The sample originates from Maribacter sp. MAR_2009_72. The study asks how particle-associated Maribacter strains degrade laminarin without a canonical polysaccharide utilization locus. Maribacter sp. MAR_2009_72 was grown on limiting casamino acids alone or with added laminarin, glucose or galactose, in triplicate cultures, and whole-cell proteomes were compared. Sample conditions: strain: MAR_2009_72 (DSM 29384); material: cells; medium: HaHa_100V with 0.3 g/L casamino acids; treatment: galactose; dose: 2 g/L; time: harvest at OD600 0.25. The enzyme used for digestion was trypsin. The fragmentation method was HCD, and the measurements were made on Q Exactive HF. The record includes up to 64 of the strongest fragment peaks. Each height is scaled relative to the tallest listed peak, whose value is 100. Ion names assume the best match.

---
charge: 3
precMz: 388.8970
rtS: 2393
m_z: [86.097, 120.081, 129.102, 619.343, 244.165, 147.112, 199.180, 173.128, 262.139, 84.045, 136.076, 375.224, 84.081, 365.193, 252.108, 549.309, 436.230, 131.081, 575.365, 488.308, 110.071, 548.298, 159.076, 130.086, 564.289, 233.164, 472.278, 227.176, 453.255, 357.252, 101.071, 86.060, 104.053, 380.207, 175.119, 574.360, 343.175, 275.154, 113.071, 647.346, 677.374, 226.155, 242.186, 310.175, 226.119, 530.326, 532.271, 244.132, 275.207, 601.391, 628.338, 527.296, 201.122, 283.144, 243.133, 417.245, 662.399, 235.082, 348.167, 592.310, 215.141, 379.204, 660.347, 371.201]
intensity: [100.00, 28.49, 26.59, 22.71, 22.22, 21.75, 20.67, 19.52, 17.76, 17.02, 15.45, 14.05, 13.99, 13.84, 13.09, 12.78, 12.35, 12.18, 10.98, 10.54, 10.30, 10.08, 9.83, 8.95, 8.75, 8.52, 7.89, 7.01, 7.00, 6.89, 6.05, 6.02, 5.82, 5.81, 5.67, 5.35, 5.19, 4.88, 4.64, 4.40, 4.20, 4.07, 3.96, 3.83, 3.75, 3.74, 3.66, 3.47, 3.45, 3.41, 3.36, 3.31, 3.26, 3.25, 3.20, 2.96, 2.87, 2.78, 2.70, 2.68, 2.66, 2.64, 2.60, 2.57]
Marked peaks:
147.112 y1 +K
262.139 y2 +D
375.224 y3 +I
488.308 y4 +L
601.391 y5 +L
252.108 b2 +NH
365.193 b3 +L
436.230 b4 +A
564.289 b5 +Q
677.374 b6 +L
129.102 y1-H2O
130.086 y1-NH3
244.132 y2-H2O
235.082 b2-NH3
348.167 b3-NH3
660.347 b6-NH3
84.045 imm(Q-NH3)
84.081 imm(K-NH3)
86.097 imm(L/I)
101.071 imm(Q)
110.071 imm(H)
Candidate peptides:
1) NHLAQLLIDK: secure
Mods: none
Elemental formula: C52H89N15O15
Mass error: +2.5 ppm
Matched intensity: 49%
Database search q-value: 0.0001
Precursor neutral mass: 1163.669 Da
Residues whose order the peaks leave open: N1-H2